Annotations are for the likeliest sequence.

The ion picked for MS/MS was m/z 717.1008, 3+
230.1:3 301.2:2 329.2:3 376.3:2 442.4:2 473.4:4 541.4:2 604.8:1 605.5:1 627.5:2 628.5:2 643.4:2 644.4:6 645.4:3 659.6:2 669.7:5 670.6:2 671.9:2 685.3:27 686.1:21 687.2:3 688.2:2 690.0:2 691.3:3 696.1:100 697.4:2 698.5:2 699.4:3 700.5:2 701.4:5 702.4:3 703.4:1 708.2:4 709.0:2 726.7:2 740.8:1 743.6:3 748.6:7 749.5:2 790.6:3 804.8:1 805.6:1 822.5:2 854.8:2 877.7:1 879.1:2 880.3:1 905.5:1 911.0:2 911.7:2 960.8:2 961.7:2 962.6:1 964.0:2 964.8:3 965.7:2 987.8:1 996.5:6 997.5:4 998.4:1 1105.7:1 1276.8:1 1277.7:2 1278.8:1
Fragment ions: 748.6: y5, 854.8: y11++, 329.2: b1, 442.4: b2, 541.4: b3, 669.7: b4, 701.4: b8++, 670.6: b4 isotope, 749.5: y5 isotope
Sequences that fit: {"[+229.1629]-VLVQVM[+15.9949]K[+229.1629]EPTSSK[+229.1629]": 0.90}
Modified residues: a TMT 6/10/11-plex tag on the N-terminus, oxidation on M6, a TMT 6/10/11-plex tag on K7 and a TMT 6/10/11-plex tag on K13
Share of listed intensity explained: 10%
Bonds covered: 5 of 12
Precursor neutral mass: 2148.281 Da

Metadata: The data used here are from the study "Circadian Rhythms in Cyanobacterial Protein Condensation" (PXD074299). This sample is of Synechococcus elongatus PCC 7942 = FACHB-805 origin. Conditions of this sample: strain: PCC 7942; time: dusk; extract: insoluble pellet fraction. Enzyme: trypsin. Fragmentation by CID; spectra measured on Orbitrap Fusion Lumos. MS2 resolution: low (0.5 m/z tolerance).